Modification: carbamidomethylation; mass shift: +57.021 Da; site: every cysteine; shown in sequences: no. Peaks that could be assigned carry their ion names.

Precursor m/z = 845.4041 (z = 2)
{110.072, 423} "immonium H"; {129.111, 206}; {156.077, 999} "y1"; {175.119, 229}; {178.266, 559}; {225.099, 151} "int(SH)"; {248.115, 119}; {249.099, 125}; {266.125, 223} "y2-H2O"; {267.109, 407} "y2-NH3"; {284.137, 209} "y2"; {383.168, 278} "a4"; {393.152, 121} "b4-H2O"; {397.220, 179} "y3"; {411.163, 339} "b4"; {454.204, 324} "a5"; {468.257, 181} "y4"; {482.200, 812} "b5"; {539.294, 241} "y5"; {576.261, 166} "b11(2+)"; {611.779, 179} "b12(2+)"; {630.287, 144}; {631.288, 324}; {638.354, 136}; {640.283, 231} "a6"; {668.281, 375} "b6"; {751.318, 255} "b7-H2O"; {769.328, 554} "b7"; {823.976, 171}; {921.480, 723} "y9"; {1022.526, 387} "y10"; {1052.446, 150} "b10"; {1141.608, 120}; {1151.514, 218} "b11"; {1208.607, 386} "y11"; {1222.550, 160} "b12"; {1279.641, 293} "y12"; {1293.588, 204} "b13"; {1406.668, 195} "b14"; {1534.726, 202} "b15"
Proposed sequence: GESHAWTPDAVAALQH [almost certain]
Modifications: none
Error: +1.8 ppm
Share of listed intensity explained: 82%
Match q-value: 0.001
From protein: Glutamate synthase [NADPH] large chain (gltB, Q2K4B4)
Position in protein: 842-857
Protein's organism: Rhizobium etli
Neutral mass: 1688.794 Da
Stretches of unproven order: G1-H4, P8-A10

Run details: The material is from Rhizobium etli CFN 42. Conditions of this sample: strain: CFN42; material: free-living cells; setting: free-living culture; time: 6 h growth; medium: minimal medium with ammonium chloride and succinate. Proteolysis was carried out with trypsin. For these measurements the instrument was LTQ and fragmentation was done by HCD.